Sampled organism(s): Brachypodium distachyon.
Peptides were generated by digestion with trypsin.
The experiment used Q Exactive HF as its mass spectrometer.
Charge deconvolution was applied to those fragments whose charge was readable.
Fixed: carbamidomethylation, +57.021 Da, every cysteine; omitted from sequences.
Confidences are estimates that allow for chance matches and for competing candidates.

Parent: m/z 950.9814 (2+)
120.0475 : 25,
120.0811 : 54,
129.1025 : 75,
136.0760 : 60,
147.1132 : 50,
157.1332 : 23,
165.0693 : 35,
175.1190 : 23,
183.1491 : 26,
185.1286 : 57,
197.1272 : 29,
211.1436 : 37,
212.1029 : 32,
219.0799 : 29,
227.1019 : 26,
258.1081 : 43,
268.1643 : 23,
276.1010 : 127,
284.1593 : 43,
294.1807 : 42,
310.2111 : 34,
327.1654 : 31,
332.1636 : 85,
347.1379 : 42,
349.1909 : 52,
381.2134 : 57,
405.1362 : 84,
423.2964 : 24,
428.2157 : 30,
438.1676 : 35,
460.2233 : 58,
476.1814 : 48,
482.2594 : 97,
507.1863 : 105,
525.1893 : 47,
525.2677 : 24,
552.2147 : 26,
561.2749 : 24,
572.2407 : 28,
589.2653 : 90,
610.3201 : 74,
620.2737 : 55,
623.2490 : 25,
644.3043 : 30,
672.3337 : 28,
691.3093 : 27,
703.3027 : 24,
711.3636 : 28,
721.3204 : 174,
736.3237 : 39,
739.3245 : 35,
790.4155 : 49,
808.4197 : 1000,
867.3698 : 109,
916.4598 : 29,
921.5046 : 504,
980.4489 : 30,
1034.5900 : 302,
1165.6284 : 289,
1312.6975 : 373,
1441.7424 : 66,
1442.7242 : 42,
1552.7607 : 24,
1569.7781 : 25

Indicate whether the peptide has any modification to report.
Yes. Present: oxidation on M3.

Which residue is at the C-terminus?
Lysine (K).

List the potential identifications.
#1 LAM(ox)QEFMILPTGATSFK | 0.99

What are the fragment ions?
y8 at 808.4197, y9 at 921.5046, y12 at 1312.6975, y10 at 1034.5900, y11 at 1165.6284, M(ox)Q internal at 276.1010, b7 at 867.3698, y4 at 482.2594, b5 at 589.2653, b3 at 332.1636, y1-18 at 129.1025, y6 at 610.3201, y13 at 1441.7424, b4 at 460.2233, y3 at 381.2134, b2 at 185.1286, immonium F at 120.0811, y1 at 147.1132, y8-18 at 790.4155, AM(ox)QE internal at 476.1814, QE internal at 258.1081, y2 at 294.1807, AM(ox)Q internal at 347.1379, LP internal at 211.1436, PTGA internal at 327.1654, PTGAT internal at 428.2157, b8 at 980.4489, AM(ox) internal at 219.0799, b8-64 at 916.4598, b5-17 at 572.2407, y7 at 711.3636, b6-64 at 672.3337, LP-28 internal at 183.1491, M(ox)QEF internal at 552.2147, y14-17 at 1552.7607, b5-64 at 525.2677, a2 at 157.1332, b3-64 at 268.1643

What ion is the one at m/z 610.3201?
m/z 610.3201 corresponds to y6, i.e. the last 6 residues (GATSFK), charge 1+.

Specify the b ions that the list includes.
b2, b3, b4, b5, b7 and b8.

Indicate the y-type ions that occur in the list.
y1, y2, y3, y4, y6, y7, y8, y9, y10, y11, y12 and y13.

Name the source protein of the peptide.
phosphopyruvate hydratase (LOC100837902, I1I3D1), residues 169 to 185.